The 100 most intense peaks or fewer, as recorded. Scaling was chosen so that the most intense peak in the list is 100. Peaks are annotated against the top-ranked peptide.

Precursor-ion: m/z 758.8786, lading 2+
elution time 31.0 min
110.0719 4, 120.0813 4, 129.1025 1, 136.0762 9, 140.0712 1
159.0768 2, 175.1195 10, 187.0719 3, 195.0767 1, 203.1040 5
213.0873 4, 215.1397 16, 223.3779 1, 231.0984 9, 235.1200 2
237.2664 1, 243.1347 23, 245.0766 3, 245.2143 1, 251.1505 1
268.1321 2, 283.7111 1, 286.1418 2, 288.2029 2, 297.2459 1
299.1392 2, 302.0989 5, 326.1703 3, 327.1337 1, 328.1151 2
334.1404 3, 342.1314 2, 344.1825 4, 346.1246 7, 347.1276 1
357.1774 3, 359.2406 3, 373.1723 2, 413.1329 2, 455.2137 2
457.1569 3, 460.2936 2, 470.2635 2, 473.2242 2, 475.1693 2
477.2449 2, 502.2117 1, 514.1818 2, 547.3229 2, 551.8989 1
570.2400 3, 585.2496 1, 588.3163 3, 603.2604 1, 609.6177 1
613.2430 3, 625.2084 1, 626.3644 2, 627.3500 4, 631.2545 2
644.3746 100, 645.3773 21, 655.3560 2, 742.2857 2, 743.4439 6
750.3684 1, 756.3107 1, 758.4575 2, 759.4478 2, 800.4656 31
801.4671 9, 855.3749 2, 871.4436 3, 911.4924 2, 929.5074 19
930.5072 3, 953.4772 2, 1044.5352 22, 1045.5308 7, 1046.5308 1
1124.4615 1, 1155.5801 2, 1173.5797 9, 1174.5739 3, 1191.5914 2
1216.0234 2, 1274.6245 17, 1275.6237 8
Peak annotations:
EG-28 internal: 159.0768
y1: 175.1195
EG internal: 187.0719
ET-28 internal: 203.1040
ET-18 internal: 213.0873
a2: 215.1397
ET internal: 231.0984
b2: 243.1347
ED internal: 245.0766
EGV-18 internal: 268.1321
EGV internal: 286.1418
y2: 288.2029
DEG internal: 302.0989
b3-18: 326.1703
TED-18 internal: 328.1151
b3: 344.1825
TED internal: 346.1246
TED internal+i: 347.1276
PSTA internal: 357.1774
y3: 359.2406
b4-18: 455.2137
y4: 460.2936
PSTAI internal: 470.2635
b4: 473.2242
ETED internal: 475.1693
y5: 547.3229
b5-18: 570.2400
y6-18: 626.3644
y6-17: 627.3500
y6: 644.3746
y6+i: 645.3773
y7: 743.4439
precursor-17(2+): 750.3684
b7-18: 756.3107
y8: 800.4656
y8+i: 801.4671
b8-18: 855.3749
y9-18: 911.4924
y9: 929.5074
y9+i: 930.5072
y10: 1044.5352
y10+i: 1045.5308
y10+2i: 1046.5308
y11: 1173.5797
y11+i: 1174.5739
y12: 1274.6245
y12+i: 1275.6237
First choice: LETEDEGVPSTAIR
Match confidence: 0.99
Could also be: n/a
Monoisotopic mass: 1515.7417 Da | Precursor error: +0.6 ppm | Matched intensity: 83% | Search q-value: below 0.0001 | Protein: Cyclin-dependent kinase 1 (FUG_LOCUS397463, A0A4U9ERW7) | Residues whose order the peaks leave open: L1-E2

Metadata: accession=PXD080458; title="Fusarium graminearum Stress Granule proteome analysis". Source organism: Fusarium graminearum. The sample: extract: stress granule-enriched fraction. The digest was prepared with trypsin. Instrument: Q Exactive.